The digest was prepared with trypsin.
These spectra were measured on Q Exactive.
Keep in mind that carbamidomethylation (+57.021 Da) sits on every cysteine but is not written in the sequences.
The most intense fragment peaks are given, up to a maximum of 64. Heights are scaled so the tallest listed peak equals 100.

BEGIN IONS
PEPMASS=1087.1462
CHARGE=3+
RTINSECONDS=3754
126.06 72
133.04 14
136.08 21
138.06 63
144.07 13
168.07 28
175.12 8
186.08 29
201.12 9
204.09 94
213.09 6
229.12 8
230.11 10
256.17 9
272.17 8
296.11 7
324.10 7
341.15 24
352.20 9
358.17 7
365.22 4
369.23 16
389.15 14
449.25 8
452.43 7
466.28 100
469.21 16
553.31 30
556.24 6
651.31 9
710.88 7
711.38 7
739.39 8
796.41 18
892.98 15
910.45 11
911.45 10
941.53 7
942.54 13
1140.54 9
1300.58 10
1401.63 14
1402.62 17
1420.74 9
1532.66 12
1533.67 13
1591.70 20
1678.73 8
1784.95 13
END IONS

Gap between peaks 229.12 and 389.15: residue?
Measured gap 160.03 versus residue mass 160.03: a match to cysteine (C) with carbamidomethylation.

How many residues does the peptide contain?
It contains 28 residues.

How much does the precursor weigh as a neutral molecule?
Take the m/z, subtract 1.00728, multiply what remains by 3, and you get 3258.417 Da.

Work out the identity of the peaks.
175.12 y1+ +R; 272.17 y2+ +P; 369.23 y3+ +P; 466.28 y4+ +P; 553.31 y5+ +S; 739.39 y6+ +W; 796.41 y7+ +G; 910.45 y8+ +N; 1140.54 y10+ +TE; 1300.58 y11+ +C; 1401.63 y12+ +T; 1532.66 y13+ +M; 229.12 b2+ +VE; 389.15 b3+ +C; 352.20 y3-NH3+; 449.25 y4-NH3+; 201.12 a2+; 341.15 internal-PDQ; 469.21 internal-PDQQ; 556.24 internal-PDQQS; 133.04 imm C(cam); 136.08 imm Y; 1402.62 y12+ isotope; 1533.67 y13+ isotope

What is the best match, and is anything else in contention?
VECYSGYSLPDQQSLMTCTENGWSPPPR 99%

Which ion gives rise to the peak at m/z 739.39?
m/z 739.39 is labelled y6+, which refers to the last 6 residues (WSPPPR), charge 1+.

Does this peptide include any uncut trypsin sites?
Zero missed sites.